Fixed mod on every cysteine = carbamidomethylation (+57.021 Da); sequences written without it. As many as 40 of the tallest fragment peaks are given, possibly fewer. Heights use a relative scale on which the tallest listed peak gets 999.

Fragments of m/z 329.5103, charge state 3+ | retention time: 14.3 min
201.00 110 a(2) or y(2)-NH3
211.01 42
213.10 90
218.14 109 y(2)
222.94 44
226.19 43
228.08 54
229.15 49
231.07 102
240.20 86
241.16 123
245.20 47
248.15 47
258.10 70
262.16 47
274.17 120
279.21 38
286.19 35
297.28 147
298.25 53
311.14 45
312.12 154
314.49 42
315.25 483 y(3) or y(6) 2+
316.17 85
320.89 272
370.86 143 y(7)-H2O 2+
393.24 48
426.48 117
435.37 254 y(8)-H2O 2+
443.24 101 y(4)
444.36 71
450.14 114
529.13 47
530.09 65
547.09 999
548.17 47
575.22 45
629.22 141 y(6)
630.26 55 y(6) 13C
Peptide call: VEEGEKPAK
P(correct): 0.99
Other candidates: none in contention
Calculated mass: 985.5080 Da
Source protein: Glycine betaine-binding protein OpuAC (opuAC, P46922)
Residues: 156-164
Precursor neutral mass: 985.509 Da

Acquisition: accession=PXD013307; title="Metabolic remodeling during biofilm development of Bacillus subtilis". Sample species: Bacillus subtilis subsp. subtilis NCIB 3610 = ATCC 6051 = DSM 10. Sample details: strain: NCIB 3610; material: pellicle biofilm cells; time: 28 h. The peptides result from digestion with trypsin. The fragmentation method was HCD. MS2 resolution: low (0.5 m/z tolerance).